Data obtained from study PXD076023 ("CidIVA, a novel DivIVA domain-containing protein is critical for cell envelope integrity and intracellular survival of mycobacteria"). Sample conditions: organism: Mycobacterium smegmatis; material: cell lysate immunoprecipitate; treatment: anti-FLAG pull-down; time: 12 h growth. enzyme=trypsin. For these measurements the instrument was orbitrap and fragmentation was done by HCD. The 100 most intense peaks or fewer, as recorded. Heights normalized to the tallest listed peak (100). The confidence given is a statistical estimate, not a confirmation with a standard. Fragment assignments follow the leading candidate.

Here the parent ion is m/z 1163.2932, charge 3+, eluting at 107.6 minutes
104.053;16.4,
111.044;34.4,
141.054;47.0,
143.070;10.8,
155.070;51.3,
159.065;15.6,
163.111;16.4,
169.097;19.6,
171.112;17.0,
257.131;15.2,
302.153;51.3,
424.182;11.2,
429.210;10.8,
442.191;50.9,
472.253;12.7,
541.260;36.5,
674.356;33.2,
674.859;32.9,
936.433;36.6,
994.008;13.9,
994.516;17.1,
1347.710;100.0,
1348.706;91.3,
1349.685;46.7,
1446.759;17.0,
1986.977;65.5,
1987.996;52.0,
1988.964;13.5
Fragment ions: y13 (1347.71), y13++ (674.36), y14 +V (1446.76), y20++ (994.01), b2 +VA (171.11), b3 +M (302.15), b5 +LG (472.25), internal PAASD (442.19), internal PAASDV (541.26), imm(M) (104.05), y13++ M+1 (674.86), y20++ M+1 (994.52), y13 M+1 (1348.71)
Rank 1: VAMLGLTFDDVLLLPAASDVVPATADTSSQLTKK
Conf.: 0.60
Observed mass: 3486.858 Da